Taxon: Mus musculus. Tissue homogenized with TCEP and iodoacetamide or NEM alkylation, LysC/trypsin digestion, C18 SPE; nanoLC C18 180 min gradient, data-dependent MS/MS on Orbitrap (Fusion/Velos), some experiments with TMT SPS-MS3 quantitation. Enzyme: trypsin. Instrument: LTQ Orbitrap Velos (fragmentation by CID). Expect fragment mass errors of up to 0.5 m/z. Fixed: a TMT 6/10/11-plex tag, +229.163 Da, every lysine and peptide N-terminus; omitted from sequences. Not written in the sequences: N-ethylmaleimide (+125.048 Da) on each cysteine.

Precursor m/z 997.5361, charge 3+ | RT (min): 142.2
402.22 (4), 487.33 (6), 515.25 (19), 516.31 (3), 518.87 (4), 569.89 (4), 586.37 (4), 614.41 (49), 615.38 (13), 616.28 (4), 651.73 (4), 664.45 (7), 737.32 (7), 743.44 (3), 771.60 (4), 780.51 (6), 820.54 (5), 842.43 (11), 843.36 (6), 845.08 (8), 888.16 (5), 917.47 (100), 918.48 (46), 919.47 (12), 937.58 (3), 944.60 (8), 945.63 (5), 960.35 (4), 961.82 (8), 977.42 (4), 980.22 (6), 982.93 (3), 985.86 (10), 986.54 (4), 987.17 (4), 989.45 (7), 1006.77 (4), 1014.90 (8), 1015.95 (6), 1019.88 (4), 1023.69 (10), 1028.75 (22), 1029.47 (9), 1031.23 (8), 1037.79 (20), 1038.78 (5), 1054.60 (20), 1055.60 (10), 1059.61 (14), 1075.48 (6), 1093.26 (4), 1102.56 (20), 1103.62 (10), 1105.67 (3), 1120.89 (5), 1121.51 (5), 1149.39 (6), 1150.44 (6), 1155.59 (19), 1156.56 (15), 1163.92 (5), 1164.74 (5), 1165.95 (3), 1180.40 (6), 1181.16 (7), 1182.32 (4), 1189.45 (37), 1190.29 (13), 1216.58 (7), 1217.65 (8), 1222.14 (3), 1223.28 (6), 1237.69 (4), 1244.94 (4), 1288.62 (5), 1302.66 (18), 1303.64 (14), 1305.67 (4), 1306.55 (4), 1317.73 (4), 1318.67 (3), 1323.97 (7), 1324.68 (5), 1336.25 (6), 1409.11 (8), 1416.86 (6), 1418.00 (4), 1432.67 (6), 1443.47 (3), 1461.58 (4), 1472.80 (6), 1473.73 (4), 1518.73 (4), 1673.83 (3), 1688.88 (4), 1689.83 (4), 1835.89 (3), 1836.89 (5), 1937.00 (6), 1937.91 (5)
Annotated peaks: 664.45 (y6) | 917.47 (y9) | 1054.60 (y10) | 1155.59 (y11) | 1302.66 (y12) | 1472.80 (y14) | 780.51 (y15++) | 1673.83 (y16) | 888.16 (y17++) | 1189.45 (y22++) | 402.22 (b2) | 515.25 (b3) | 614.41 (b4) | 842.43 (b6) | 989.45 (b7) | 1102.56 (b8) | 1216.58 (b9) | 1317.73 (b10) | 1518.73 (b12) | 1688.88 (b14) | 845.08 (b14++) | 1835.89 (b15) | 1937.00 (b16) | 1037.79 (b17++) | 1237.69 (b21++) | 1028.75 (b17-H2O++) | 487.33 (a3) | 516.31 (b3 isotope) | 615.38 (b4 isotope) | 843.36 (b6 isotope) | 1055.60 (y10 isotope) | 1103.62 (b8 isotope) | 1156.56 (y11 isotope) | 1303.64 (y12 isotope) | 1318.67 (b10 isotope) | 1473.73 (y14 isotope) | 1689.83 (b14 isotope) | 1937.91 (b16 isotope)
Candidate: DGLVPMFINTNSGLFTHPGVFTLGAR
How sure: firm, 99%
Could also be: nothing close
Modified residues: only the fixed ones; Chemical formula: C134[13C]4H213N34[15N]O37S; Explained intensity: 56%; Bond coverage: 16 of 25; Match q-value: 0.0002; Protein match: Endoplasmic reticulum mannosyl-oligosaccharide 1,2-alpha-mannosidase (Man1b1, A2AJ15); Species: Mus musculus; Residues the ladder does not order: D1-G2, P5-M6, G13-L14, P18-V20, T22-R26